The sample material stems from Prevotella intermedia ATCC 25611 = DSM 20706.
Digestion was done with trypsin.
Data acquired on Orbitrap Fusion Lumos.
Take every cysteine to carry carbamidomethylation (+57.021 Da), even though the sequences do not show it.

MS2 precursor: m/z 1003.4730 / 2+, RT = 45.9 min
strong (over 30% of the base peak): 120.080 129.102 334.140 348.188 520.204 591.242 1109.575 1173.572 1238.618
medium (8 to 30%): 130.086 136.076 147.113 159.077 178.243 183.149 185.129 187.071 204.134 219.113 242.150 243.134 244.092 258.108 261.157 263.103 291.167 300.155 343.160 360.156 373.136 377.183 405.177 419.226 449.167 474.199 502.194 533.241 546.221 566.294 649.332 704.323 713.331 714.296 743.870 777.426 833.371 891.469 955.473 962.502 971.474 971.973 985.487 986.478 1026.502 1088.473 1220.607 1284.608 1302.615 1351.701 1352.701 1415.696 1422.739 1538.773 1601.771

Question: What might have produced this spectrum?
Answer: ADFADALEFANKM[+15.9949]FAGSGK
Confidence: 99%
Alternative assignments: -

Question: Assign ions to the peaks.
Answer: 120.080 (imm. F) | 129.102 (y1-H2O) | 130.086 (y1-NH3) | 147.113 (y1) | 159.077 (a2) | 185.129 (AL internal) | 187.071 (b2) | 204.134 (y2) | 219.113 (FA internal) | 243.134 (LE internal) | 258.108 (ADA internal) | 263.103 (DF internal) | 291.167 (y3) | 300.155 (DAL internal) | 334.140 (b3) | 348.188 (y4) | 377.183 (a4) | 405.177 (b4) | 419.226 (y5) | 449.167 (DFAD internal) | 502.194 (b5-H2O) | 520.204 (b5) | 566.294 (y6) | 591.242 (b6) | 649.332 (y7-CH4SO) | 704.323 (b7) | 713.331 (y7) | 743.870 (y14++) | 777.426 (y8-CH4SO) | 833.371 (b8) | 891.469 (y9-CH4SO) | 955.473 (y9) | 962.502 (y10-CH4SO) | 971.474 (p-CH4SO++) | 971.973 (p-CH4SO++ isotope) | 1026.502 (y10) | 1109.575 (y11-CH4SO) | 1173.572 (y11) | 1238.618 (y12-CH4SO) | 1284.608 (y12-H2O) | 1302.615 (y12) | 1351.701 (y13-CH4SO) | 1352.701 (y13-CH4SO isotope) | 1415.696 (y13) | 1422.739 (y14-CH4SO) | 1601.771 (y15)

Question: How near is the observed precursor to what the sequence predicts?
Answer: m/z (calc) = 1003.4698; error = +3.1 ppm.

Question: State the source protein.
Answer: Tetratricopeptide repeat protein (CUC04_04770, A0A2G9IG65), residues 250 to 268; it is shared, with other genes numbering 9.